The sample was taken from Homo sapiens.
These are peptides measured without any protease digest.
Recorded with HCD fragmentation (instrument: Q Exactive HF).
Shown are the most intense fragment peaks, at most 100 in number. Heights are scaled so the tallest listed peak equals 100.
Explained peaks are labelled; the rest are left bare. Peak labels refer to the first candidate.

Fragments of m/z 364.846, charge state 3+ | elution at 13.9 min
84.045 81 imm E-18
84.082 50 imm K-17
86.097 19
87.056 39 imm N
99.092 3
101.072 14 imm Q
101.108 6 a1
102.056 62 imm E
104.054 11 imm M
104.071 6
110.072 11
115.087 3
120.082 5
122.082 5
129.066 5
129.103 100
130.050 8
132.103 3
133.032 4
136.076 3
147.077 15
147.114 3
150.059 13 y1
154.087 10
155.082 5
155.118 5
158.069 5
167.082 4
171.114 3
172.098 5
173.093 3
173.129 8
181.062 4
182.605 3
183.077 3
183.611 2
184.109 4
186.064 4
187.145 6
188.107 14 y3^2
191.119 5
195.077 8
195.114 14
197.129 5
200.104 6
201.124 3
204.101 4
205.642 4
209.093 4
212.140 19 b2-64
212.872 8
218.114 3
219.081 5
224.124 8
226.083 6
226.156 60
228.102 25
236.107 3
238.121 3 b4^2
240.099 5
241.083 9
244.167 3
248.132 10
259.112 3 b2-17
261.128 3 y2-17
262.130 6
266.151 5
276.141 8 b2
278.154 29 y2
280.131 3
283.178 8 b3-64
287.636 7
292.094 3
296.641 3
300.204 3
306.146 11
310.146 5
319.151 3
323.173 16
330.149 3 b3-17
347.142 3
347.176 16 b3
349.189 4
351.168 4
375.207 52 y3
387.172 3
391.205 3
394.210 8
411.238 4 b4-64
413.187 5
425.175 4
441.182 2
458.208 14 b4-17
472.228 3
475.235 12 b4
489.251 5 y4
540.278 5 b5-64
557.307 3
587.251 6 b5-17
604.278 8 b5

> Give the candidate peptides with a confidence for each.
KM[+15.9949]AQENPKM
Certainty: 99%

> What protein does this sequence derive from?
Transcription factor SOX-14 (SOX14, O95416), residues 25 to 33 (not unique: other genes encoding it, 3).

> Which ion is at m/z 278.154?
The identity of the m/z 278.154 peak is y2: the last 2 residues (KM), charge 1+.

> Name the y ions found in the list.
y1, y2, y3 and y4.